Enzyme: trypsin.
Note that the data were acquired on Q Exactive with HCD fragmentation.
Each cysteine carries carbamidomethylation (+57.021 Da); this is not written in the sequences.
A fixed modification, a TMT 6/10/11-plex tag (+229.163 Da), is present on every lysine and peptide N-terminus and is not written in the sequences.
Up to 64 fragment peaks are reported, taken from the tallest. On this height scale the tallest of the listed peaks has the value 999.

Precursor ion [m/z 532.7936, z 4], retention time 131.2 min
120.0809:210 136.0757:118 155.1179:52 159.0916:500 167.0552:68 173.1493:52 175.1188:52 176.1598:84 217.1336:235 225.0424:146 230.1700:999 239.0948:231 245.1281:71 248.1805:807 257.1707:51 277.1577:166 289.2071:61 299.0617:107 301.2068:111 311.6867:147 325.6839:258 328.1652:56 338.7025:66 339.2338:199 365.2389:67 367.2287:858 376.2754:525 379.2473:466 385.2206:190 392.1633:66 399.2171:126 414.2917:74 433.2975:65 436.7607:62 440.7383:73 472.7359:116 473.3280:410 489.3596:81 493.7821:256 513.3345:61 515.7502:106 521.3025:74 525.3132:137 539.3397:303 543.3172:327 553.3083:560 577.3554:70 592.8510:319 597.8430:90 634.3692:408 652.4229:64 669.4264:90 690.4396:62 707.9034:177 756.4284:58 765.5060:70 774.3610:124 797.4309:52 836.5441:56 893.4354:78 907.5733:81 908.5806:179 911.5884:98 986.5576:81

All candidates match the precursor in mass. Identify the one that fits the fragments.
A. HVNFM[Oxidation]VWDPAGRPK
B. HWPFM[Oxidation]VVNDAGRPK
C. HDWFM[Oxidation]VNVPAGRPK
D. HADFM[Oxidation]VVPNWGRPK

(B)
Matched b and y ion counts: 4 for A, 15 for B, 4 for C and 6 for D.

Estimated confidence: 99%
Matched peaks:
| m/z | ion |
|---|---|
| 120.08 | immonium F |
| 159.09 | immonium W |
| 217.13 | internal PF-CO |
| 230.17 | whole tag |
| 245.13 | internal PF |
| 277.16 | b_2++ |
| 325.68 | b_3++ |
| 339.23 | a_1 |
| 367.23 | b_1 |
| 376.28 | y_1 |
| 379.25 | y_5++ |
| 392.16 | internal PFM[Oxidation] |
| 399.22 | b_4++ |
| 436.76 | y_6++ |
| 472.74 | b_5++ |
| 473.33 | y_2 |
| 493.78 | y_7++ |
| 525.31 | a_2 |
| 543.32 | y_8++ |
| 553.31 | b_2 |
| 592.85 | y_9++ |
| 669.43 | y_4-NH3 |
| 797.43 | b_4 |
| 986.56 | y_7 |